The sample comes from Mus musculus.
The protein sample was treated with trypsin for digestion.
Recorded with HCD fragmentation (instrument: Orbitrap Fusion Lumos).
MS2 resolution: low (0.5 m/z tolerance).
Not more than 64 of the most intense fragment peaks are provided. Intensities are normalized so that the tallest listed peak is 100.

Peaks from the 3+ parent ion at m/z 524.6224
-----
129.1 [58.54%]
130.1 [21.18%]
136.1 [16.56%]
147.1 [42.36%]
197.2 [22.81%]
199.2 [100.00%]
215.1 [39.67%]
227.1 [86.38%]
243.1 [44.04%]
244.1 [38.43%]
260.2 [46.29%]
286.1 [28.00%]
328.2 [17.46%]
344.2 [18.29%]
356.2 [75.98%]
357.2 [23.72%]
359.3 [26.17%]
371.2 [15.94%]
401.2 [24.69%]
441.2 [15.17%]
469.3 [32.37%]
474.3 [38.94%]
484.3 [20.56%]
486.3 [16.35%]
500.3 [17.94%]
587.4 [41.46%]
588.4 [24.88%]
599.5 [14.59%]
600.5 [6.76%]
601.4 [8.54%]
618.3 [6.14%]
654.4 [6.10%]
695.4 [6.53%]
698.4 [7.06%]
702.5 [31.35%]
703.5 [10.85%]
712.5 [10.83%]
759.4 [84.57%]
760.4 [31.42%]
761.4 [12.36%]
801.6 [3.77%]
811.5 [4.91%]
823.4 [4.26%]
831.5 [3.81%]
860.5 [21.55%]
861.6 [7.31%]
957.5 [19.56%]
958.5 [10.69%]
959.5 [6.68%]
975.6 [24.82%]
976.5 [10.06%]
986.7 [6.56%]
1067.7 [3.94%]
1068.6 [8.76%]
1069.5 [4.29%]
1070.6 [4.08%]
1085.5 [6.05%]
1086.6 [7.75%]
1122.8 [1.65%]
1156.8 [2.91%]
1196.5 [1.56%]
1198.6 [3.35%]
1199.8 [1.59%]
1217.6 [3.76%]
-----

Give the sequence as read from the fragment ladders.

The precursor appears at m/z 524.6224 with charge 3+; its neutral mass is 1570.845 Da.

y-ion ladder, read starting at the C-terminus, from H2O plus a proton (19.018):
y1 147.1: +128.1 = K/Q
y2 260.2: +113.1 = L/I
y3 359.3: +99.1 = V
y4 474.3: +115.0 = D
y5 587.4: +113.1 = L/I
y6 702.5: +115.1 = D
y7 759.4: +56.9 = G
y8 860.5: +101.1 = T
y9 975.6: +115.1 = D
From the last y ion to the whole peptide (MH+): 596.3 = an open gap

Reading the b ions from the N-terminus, with a proton (1.007) as the start:
b2 227.1: +226.1 = a gap (could be E + P, or L/I + L/I, in either order)
b3 356.2: +129.1 = E
b4 469.3: +113.1 = L/I
b6 712.5: +243.2 = a gap (could be D + K/Q, or E + N, or G + W, or R + S, in either order)

The complement of y 975.6 lies 128.0 from b 469.3: K/Q

Sequence with mass gaps: [226.1]EL(K/Q)DTGDLDVL(K/Q). L is written for L/I.

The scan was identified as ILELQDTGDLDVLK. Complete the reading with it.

226.1: IL, 226.168 by calculation
Total: 1570.845 Da calculated, 1570.845 Da from the precursor.

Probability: 99%
Fragment matches:
147.1  y1
260.2  y2
359.3  y3
474.3  y4
587.4  y5
702.5  y6
759.4  y7
860.5  y8
975.6  y9
227.1  b2
356.2  b3
469.3  b4
712.5  b6
129.1  y1-H2O
243.1  y2-NH3
371.2  y7-H2O(2+)
1085.5  y10-H2O
1198.6  y11-H2O
695.4  b6-NH3
484.3  b9-H2O(2+)
199.2  a2
328.2  a3
441.2  a4
957.5  y9-H2O or a9
357.2  b3 isotope
703.5  y6 isotope
760.4  y7 isotope
861.6  y8 isotope
976.5  y9 isotope
1199.8  y11-H2O isotope